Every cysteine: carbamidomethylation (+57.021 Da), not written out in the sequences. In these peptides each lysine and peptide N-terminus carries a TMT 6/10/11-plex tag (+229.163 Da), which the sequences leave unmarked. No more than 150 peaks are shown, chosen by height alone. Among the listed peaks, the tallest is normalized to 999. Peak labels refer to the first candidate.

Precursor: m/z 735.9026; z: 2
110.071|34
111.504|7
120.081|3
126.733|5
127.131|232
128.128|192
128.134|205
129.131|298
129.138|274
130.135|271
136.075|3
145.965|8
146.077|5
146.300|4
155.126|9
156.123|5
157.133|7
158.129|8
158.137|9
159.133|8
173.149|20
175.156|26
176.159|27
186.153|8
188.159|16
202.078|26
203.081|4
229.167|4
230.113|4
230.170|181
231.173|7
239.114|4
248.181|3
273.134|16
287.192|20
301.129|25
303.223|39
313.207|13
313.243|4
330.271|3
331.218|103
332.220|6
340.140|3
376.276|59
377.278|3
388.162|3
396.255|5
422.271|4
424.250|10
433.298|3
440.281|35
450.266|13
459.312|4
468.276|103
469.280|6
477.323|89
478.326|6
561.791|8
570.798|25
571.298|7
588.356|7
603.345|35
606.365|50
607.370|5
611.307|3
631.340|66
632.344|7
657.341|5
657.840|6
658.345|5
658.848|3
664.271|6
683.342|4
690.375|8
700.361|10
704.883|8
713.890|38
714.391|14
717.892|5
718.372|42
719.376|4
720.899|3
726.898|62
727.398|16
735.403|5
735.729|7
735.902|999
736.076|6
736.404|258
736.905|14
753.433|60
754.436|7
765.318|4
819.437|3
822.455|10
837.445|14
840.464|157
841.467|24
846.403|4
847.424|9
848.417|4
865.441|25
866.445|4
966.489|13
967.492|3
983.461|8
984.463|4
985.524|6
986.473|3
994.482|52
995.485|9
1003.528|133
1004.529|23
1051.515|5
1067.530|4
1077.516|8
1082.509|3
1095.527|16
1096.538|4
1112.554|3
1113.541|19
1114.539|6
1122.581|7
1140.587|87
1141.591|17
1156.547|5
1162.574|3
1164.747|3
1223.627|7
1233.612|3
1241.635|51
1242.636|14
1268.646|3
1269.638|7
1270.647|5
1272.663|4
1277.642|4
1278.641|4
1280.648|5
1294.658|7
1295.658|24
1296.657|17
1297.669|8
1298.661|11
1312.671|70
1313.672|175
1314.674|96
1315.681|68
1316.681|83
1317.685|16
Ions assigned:
y1 +K	376.276
y2 +T	477.323
y3 +E	606.365
y4 +F	753.433
y5 +S	840.464
y6 +Y	1003.528
y7 +H	1140.587
y7^2+	570.798
b1 +T	331.218
b2 +H	468.276
b3 +Y	631.340
b4 +S	718.372
b5 +F	865.441
b6 +E	994.482
b7 +T	1095.527
y2-H2O	459.312
y3-H2O	588.356
y5-H2O	822.455
y6-H2O	985.524
y7-H2O	1122.581
y7-H2O^2+	561.791
b2-H2O	450.266
b4-H2O	700.361
b5-H2O	847.424
b7-H2O	1077.516
a1	303.223
a2	440.281
a3	603.345
a4	690.375
a5	837.445
a6	966.489
a7	1067.530
precursor-H2O^2+	726.898
precursor^2+	735.902
internal HY-CO	273.134
internal HY	301.129
internal HYS	388.162
immonium H	110.071
immonium F	120.081
immonium Y	136.075
intact tag	230.170
tag reporter	127.131
tag reporter	128.128
tag reporter	128.134
tag reporter	129.131
tag reporter	129.138
tag reporter	130.135
intact tag iso1	231.173
b1 iso1	332.220
y1 iso1	377.278
b2 iso1	469.280
y2 iso1	478.326
y7^2+ iso1	571.298
y3 iso1	607.370
b3 iso1	632.344
b4 iso1	719.376
precursor-H2O^2+ iso1	727.398
precursor^2+ iso1	736.404
precursor^2+ iso2	736.905
y4 iso1	754.436
y5 iso1	841.467
b5 iso1	866.445
a6 iso1	967.492
b6 iso1	995.485
y6 iso1	1004.529
b7 iso1	1096.538
y7 iso1	1141.591
Call: THYSFETK
ID confidence: very strong, 99%
Modified residues: only the fixed ones
Chemical formula: C62[13C]8H105N13[15N]2O19
Calculated monoisotopic mass: 1469.7920 Da
Intensity explained: 80%
Cleavages seen: 7 of 7
From protein: SusC/RagA family TonB-linked outer membrane protein (EU348_04210, A0A411DJ50)
Location: 171-178
Stretches of unproven order: none

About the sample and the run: Species: Chryseobacterium sp. P567. Conditions of this sample: strain: WX1; material: cells; time: 24 h; medium: doxycycline degradation medium. The digest was prepared with trypsin. Measured on Orbitrap Exploris 480 (HCD).